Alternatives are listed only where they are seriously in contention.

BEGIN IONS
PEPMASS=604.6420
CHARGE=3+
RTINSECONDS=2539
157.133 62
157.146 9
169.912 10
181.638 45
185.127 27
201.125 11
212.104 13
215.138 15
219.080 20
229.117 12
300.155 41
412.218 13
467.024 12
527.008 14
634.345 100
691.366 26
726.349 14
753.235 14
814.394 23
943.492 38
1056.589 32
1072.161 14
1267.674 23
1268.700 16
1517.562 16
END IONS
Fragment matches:
ion	m/z
y8	943.492
y9 +L	1056.589
y11 +PN	1267.674
y11++	634.345
y12++ +N	691.366
y14++ +DM	814.394
b2 +AL	185.127
b3 +D	300.155
b13++	726.349
a2	157.133
LD-CO internal	201.125
NP internal	212.104
TL internal	215.138
LD internal	229.117
Match: ALDMNPNLNSHIMTLK
Assignment confidence: 90%
Alternatives: none found
Modified residues: none
Monoisotopic mass: 1810.9070 Da
Intensity explained: 70%
Backbone bonds with an ion: 7 of 15
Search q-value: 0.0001
Protein's organism: Saccharomyces cerevisiae
Residues the ladder does not order: A1-L2, P6-N7, N9-M13, T14-K16

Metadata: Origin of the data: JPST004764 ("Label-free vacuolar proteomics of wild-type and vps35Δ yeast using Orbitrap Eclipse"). Species: Saccharomyces cerevisiae. The study asks which proteins, especially retromer cargoes, accumulate in the vacuole when the retromer subunit Vps35 is missing. Vacuoles were isolated from wild-type and vps35 deletion budding yeast grown to stationary phase and compared by label-free proteomics. The sample: strain: BY4741; material: isolated vacuoles; genotype: vps35 deletion; time: stationary phase. The protein sample was treated with trypsin for digestion. Setup: Orbitrap Eclipse, HCD.